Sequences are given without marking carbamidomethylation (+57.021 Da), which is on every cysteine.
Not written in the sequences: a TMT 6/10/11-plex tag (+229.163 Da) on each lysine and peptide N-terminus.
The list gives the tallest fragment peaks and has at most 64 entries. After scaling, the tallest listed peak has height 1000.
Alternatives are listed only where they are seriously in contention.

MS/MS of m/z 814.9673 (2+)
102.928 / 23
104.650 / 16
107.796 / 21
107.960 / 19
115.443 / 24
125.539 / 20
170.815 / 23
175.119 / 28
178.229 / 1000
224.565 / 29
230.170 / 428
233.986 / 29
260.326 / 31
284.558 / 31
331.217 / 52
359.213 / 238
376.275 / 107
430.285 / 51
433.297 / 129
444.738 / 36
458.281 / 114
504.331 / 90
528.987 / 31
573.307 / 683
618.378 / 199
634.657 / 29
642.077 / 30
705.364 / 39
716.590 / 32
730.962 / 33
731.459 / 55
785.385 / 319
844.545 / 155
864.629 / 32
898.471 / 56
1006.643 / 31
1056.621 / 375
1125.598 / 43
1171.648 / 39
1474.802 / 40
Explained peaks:
mz,ion
376.275,y1 +K
433.297,y2 +G
504.331,y3 +A
618.378,y4 +N
731.459,y5 +I
844.545,y6 +I
1056.621,y8 +PD
1171.648,y9 +D
359.213,b1 +E
458.281,b2 +V
573.307,b3 +D
785.385,b5 +PD
898.471,b6 +I
1125.598,b8 +IN
331.217,a1
430.285,a2
230.170,cleaved tag
Likeliest peptide: EVDPDIINAGK [0.99]
Theoretical neutral mass: 1627.9187 Da
Bond coverage: 9 of 10
Measured neutral mass: 1627.920 Da
Stretches of unproven order: P4-D5

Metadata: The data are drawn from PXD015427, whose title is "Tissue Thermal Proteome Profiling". Organism(s): Rattus norvegicus. The digest was prepared with trypsin. Fragmentation by HCD; spectra measured on Q Exactive.